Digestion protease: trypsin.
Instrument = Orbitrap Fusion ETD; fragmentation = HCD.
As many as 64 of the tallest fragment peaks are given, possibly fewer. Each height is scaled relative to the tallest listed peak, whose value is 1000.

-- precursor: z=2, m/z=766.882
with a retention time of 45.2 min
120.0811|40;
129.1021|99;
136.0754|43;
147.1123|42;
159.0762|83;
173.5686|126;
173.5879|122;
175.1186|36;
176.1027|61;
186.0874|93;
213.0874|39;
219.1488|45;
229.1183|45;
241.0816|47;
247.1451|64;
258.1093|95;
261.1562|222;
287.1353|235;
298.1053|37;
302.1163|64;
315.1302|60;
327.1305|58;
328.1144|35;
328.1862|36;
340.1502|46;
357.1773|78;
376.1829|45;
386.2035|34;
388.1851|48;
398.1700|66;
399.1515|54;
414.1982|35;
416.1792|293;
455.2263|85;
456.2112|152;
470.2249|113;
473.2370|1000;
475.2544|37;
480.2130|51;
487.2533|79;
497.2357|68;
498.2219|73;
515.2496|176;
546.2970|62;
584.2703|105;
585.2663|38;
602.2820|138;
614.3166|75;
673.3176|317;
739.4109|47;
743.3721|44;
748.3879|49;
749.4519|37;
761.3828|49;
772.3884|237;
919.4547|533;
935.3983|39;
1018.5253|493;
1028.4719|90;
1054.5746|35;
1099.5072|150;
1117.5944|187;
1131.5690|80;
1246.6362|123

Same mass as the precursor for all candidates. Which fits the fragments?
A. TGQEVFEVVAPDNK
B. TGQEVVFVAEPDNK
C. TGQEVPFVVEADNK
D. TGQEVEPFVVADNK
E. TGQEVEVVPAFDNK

B, TGQEVVFVAEPDNK. Tally of matched b and y ions: 11 for A, 17 for B, 10 for C, 11 for D and 10 for E.

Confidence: confident, 99%
Peak identities: 120.0811 Imm-F | 129.1021 y1-H2O | 147.1123 y1 | 159.0762 b2 | 186.0874 internal GQ | 213.0874 internal PD | 219.1488 internal VF-CO | 229.1183 internal EV | 247.1451 internal VF | 258.1093 internal QE | 261.1562 y2 | 287.1353 b3 | 315.1302 internal GQE | 327.1305 internal PDN | 328.1862 internal EVV | 357.1773 internal QEV | 376.1829 y3 | 388.1851 a4 | 398.1700 b4-H2O | 399.1515 b4-NH3 | 414.1982 internal GQEV | 416.1792 b4 | 455.2263 y4-H2O | 456.2112 y4-NH3 | 473.2370 y4 | 475.2544 internal EVVF | 487.2533 a5 | 497.2357 b5-H2O | 498.2219 b5-NH3 | 515.2496 b5 | 584.2703 y5-H2O | 602.2820 y5 | 614.3166 b6 | 673.3176 y6 | 743.3721 b7-H2O | 761.3828 b7 | 772.3884 y7 | 919.4547 y8 | 1018.5253 y9 | 1117.5944 y10 | 1246.6362 y11